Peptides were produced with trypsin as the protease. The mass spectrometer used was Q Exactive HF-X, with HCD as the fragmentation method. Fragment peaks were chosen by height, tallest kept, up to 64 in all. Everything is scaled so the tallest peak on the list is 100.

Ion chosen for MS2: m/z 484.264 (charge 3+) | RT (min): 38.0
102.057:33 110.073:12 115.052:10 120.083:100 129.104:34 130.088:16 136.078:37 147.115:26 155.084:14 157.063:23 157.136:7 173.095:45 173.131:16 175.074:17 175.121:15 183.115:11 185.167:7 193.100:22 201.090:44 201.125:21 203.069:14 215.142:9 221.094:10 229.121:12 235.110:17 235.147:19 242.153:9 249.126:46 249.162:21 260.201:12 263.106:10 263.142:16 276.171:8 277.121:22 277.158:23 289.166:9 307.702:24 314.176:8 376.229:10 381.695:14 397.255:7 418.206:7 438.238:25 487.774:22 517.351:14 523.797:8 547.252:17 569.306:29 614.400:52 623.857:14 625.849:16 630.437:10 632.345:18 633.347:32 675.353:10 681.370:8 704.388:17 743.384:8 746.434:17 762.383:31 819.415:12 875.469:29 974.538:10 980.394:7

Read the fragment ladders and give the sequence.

At charge 3+, a precursor m/z of 484.264 gives a neutral mass of 1449.770 Da.

y series, reading in from the C-terminus, initial value water plus a proton (19.018):
y1 175.121: +156.103 = R
y(n) 289.166: +114.045 = tentatively N, or G + G
y(n) 418.206: +129.040 = E
y(n) 547.252: +129.046 = E
y(n) 675.353: +128.101 = K
y(n) 762.383: +87.030 = S
y(n) 875.469: +113.086 = L/I
y(n) 974.538: +99.069 = V
Between the last y ion and the whole peptide (MH+): 476.24 = residues not identified by this step

Reading the b ions from the N-terminus, with a proton (1.007) as the start:
b2 201.090: +200.083 = a gap that fits A + E (order open)
b3 314.176: +113.086 = L/I

From b 314.176, y 974.538 and the neutral mass: 163.07 = Y

The steps fix {200.083}LYVLSKEE{114.045}R, where a mass stands for residues that they leave open. Read L as L or I.

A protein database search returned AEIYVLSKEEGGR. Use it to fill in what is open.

Gap 200.083 -> AE (200.080)
Gap 114.045 -> GG (114.043)
The peptide's calculated mass is 1449.746 Da.

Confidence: 99%
Explained peaks: 175.121 [y1] | 289.166 [y3] | 418.206 [y4] | 547.252 [y5] | 675.353 [y6] | 762.383 [y7] | 381.695 [y7^2+] | 875.469 [y8] | 438.238 [y8^2+] | 974.538 [y9] | 487.774 [y9^2+] | 569.306 [y10^2+] | 625.849 [y11^2+] | 201.090 [b2] | 314.176 [b3] | 681.370 [y12-H2O^2+] | 173.095 [a2] | 376.229 [IYV internal] | 102.057 [imm(E)] | 136.078 [imm(Y)]